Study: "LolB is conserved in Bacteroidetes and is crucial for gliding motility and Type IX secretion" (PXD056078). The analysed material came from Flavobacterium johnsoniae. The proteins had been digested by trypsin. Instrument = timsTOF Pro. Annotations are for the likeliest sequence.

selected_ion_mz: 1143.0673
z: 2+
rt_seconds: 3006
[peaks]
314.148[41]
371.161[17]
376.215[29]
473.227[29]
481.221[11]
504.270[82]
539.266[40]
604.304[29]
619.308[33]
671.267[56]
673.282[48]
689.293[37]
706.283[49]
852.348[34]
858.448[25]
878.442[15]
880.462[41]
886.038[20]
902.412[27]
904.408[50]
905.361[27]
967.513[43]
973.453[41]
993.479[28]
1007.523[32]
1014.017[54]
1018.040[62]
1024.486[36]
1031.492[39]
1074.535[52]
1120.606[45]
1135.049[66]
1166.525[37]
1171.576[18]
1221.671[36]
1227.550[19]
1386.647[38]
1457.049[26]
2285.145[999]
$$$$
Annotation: 376.215: y(3) +TQK | 504.270: y(4) +Q | 473.227: b(4) | 689.293: b(6) +SE | 902.412: b(9) +AAA | 1166.525: b(11) +YT | 2285.145: precursor
Hits: {"MQNVSEAAAYTLQFINQTQK": "probable"}
Formula: C99H157N27O33S | Calculated mass: 2284.1158 Da | Matched intensity: 51% | Cleavages seen: 6 of 19 | Observed mass: 2284.120 Da | Order taken from the database: M1-V4, S5-E6, Y10-T11, L12-N16, T18-K20